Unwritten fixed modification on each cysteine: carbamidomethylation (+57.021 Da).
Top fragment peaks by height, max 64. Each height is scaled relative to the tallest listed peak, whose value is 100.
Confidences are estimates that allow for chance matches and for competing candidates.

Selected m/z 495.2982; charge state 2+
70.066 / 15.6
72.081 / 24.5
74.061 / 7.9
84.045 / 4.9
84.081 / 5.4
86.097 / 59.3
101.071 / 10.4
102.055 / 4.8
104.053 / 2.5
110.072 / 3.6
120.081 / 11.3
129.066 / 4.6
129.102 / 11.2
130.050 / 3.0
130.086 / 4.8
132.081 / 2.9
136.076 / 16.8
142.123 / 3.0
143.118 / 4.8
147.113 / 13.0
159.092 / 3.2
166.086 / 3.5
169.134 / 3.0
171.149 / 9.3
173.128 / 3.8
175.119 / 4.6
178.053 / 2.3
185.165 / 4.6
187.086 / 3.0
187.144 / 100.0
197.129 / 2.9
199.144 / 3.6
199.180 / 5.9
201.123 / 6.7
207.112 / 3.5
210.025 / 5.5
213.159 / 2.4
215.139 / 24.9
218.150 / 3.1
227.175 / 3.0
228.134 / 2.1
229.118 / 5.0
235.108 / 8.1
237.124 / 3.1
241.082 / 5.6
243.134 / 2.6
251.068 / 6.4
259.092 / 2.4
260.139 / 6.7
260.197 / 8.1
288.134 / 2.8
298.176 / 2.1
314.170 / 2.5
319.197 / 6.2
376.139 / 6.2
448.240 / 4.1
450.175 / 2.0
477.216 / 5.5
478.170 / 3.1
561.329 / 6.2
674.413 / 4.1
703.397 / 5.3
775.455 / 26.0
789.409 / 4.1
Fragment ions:
a1	74.061
immonium E-18	84.045
immonium K-17	84.081
immonium L/I	86.097
immonium E	102.055
y1-18	129.102
y1-17	130.086
y1	147.113
a2	187.144
b2-18	197.129
internal LL-28	199.180
y2-17	201.123
b2	215.139
y2	218.150
internal LL	227.175
internal LE	243.134
b3-18	298.176
y3	319.197
y4	448.240
y5	561.329
y6	674.413
y7	775.455
Plausible peptides:
1. TITLLETAK (very strong, 99%)
Elemental formula: C44H80N10O15; Precursor error: +1.4 ppm; Backbone bonds with an ion: 7 of 8; Observed mass: 988.582 Da

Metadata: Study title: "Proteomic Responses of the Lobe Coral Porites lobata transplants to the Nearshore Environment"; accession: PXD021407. Species of origin: Porites lobata. Sample details: material: coral fragment; extract: host S9 post-mitochondrial protein fraction, tryptic digest. Digestion of the proteins employed trypsin. MS/MS on Q Exactive, fragmentation by HCD.